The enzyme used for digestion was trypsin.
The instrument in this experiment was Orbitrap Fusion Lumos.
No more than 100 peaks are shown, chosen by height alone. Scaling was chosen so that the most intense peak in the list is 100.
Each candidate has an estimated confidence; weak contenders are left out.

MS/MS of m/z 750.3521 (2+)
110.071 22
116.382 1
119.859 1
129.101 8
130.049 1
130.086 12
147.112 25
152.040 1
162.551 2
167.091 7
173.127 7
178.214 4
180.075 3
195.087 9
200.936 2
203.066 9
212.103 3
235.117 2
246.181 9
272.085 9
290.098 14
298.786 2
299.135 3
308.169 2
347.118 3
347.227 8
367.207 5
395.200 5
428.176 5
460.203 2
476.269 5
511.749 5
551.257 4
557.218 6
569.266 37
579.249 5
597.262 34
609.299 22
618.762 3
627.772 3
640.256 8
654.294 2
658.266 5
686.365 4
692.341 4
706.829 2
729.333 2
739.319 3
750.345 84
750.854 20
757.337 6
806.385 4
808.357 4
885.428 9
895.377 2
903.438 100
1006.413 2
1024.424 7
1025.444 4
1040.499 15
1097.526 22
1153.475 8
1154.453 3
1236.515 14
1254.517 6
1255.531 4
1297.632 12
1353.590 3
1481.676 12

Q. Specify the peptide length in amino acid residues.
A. Number of residues: 14.

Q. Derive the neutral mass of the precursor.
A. Subtract 1.00728 from the m/z and multiply the result by 2: 1498.690 Da.

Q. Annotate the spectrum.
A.
147.11  y(1)
246.18  y(2)
347.23  y(3)
476.27  y(4)
692.34  y(6)
806.39  y(7)
1297.63  y(12)
706.83  y(13)++
203.07  b(2)
808.36  b(8)
895.38  b(9)
1024.42  b(10)
1153.48  b(11)
1254.52  b(12)
627.77  b(12)++
1353.59  b(13)
129.10  y(1)-H2O
130.09  y(1)-NH3
1006.41  b(10)-H2O
1236.52  b(12)-H2O
618.76  b(12)-H2O++
750.35  p++
308.17  internal-LGH
395.20  internal-LGHS
110.07  immonium H
750.85  p++ isotope
1255.53  b(12) isotope

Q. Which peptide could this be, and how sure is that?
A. SDPLGHSNSEETVK
Estimated confidence: 0.99

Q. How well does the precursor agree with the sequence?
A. That is an error of -0.2 ppm, since the calculated m/z is 750.3523.